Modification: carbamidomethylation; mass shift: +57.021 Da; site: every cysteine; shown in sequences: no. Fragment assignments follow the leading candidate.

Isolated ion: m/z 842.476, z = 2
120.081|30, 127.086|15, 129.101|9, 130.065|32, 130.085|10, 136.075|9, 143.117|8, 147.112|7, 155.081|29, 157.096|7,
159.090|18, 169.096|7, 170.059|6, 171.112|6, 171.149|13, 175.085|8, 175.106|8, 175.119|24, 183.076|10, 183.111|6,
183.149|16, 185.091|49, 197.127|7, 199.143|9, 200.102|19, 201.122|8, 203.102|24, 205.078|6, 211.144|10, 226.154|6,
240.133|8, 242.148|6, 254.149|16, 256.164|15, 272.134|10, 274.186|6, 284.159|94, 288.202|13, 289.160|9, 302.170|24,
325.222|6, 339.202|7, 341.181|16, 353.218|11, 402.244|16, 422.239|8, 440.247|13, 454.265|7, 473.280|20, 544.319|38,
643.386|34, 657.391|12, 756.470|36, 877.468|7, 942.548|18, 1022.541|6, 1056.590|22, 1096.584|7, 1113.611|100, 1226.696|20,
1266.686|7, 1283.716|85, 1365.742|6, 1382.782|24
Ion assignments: 129.101 = int. VG-CO, 143.117 = int. GI-CO, 157.096 = int. VG, 159.090 = Imm-W, 171.112 = int. GI, 171.149 = int. VV-CO, 175.106 = a2, 175.119 = y1, 183.111 = int. TV-H2O, 185.091 = b2-H2O, 199.143 = int. VV, 201.122 = int. TV, 203.102 = b2, 242.148 = int. VAA, 256.164 = int. VVG, 272.134 = y2-NH3, 284.159 = b3-H2O, 289.160 = y2, 302.170 = b3, 402.244 = y3, 440.247 = b5-H2O, 473.280 = y4, 544.319 = y5, 643.386 = y6, 756.470 = y7, 942.548 = y8, 1056.590 = y9, 1096.584 = y10-NH3, 1113.611 = y10, 1226.696 = y11, 1266.686 = y12-NH3, 1283.716 = y12, 1382.782 = y13
ID: TTVVGIGNWLVAALNR (99%)
Chemical formula: C76H126N22O21 | Theoretical neutral mass: 1682.9468 Da | Share of listed intensity explained: 69% | Bonds covered: 14 of 15 | From protein: Dyp-type peroxidase (NITMOv2_0083, A0A0K2G6G9) | Measured neutral mass: 1682.937 Da | Stretches of unproven order: none

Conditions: The sample originates from Nitrospira moscoviensis. Proteolysis: trypsin. The experiment used Q Exactive as its mass spectrometer.